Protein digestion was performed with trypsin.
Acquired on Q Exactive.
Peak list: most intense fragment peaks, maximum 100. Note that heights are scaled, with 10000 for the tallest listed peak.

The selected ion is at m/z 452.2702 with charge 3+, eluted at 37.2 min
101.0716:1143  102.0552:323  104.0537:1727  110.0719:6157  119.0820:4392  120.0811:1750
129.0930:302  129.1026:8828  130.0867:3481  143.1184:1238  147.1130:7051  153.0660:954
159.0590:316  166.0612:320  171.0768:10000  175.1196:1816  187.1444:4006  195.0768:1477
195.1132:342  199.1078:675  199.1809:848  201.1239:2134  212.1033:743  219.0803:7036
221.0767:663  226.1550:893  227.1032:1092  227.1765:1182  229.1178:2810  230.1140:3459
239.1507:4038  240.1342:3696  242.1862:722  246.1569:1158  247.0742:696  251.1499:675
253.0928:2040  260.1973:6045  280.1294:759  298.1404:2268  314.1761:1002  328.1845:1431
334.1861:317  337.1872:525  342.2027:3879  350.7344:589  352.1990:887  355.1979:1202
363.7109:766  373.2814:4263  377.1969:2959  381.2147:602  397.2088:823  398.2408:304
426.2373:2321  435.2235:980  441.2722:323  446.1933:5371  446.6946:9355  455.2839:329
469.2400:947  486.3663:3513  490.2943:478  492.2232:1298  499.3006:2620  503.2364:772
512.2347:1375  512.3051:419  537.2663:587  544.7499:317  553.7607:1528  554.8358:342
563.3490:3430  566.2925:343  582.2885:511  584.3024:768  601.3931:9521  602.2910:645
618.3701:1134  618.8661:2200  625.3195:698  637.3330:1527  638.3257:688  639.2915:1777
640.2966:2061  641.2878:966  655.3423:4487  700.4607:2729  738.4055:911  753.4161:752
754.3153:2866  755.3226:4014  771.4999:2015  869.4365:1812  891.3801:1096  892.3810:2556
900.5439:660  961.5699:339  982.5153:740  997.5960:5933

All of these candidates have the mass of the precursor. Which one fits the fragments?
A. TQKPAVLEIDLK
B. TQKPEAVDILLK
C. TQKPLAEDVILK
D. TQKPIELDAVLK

B, i.e. TQKPEAVDILLK.

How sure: 0.99
Peak assignments:
ion	m/z
y5	601.3931
y1-H2O	129.1026
y1	147.1130
y2	260.1973
y9	997.5960
b6	655.3423
y3	373.2814
y3^2	187.1444
int DIL	342.2027
y4	486.3663
y1-NH3	130.0867
b2	230.1140
y10^2	563.3490
y6	700.4607
y9^2	499.3006
int KPEA	426.2373
int PEA	298.1404
y11-NH3^2	618.8661
y7	771.4999
b8	869.4365
b6-H2O	637.3330
int VDI	328.1845
int PEAVD	512.2347
int KPE	355.1979
imm. Q	101.0716
y11-H2O^2	618.3701
b8^2	435.2235
int PEAV	397.2088
b5	584.3024
int PEA-H2O	280.1294
b2-H2O	212.1033
b9	982.5153
y2-H2O	242.1862
int PEAVDI	625.3195
b6-H2O+i	638.3257
y8	900.5439
y6^2	350.7344
int KPE-H2O	337.1872
y9-H2O^2	490.2943
b5-H2O	566.2925
y10-NH3^2	554.8358
int DILL	455.2839
imm. E	102.0552
int VDIL	441.2722
Probable second peptide in the scan: DMTIHDFDMAR [z=3] - y1 175.1196, y2 246.1569, b2 247.0742, y3 377.1969, y4 492.2232, y5 639.2915, y6 754.3153, y7 891.3801